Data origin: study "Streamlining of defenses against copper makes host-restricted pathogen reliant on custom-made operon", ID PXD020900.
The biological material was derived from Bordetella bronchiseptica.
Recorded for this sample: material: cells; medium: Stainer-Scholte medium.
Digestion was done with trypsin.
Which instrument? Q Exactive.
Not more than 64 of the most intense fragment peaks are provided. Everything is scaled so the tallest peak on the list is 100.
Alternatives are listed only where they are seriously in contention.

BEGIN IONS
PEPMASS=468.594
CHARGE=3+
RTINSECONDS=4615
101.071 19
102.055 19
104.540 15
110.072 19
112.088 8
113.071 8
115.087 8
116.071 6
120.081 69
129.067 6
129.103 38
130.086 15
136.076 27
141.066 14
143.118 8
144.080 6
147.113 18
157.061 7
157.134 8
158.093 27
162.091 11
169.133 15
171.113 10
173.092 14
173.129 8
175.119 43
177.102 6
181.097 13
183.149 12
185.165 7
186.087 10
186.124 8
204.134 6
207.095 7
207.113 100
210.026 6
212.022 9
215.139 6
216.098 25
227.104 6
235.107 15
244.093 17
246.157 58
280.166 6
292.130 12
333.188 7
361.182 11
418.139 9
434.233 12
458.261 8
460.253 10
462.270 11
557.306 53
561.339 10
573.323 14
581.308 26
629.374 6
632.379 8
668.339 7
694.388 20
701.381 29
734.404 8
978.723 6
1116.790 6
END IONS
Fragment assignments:
  175.119 y1
  246.157 y2
  361.182 y3
  181.097 y3++
  460.253 y4
  557.306 y5
  462.270 b4
  561.339 b5
  632.379 b6
  158.093 y1-NH3
  668.339 y6-NH3
  101.071 Imm-Q
  112.088 Imm-R-NH3
  136.076 Imm-Y
Match: KYGIVASQPVDAR
Confidence: 99%
Mods: none
Theoretical neutral mass: 1402.7569 Da
Share of listed intensity explained: 29%
Bonds covered: 8 of 12
Protein: UTP--glucose-1-phosphate uridylyltransferase (galU_2, A0ABR4RAU0)
Residues the ladder does not order: K1-I4, S7-Q8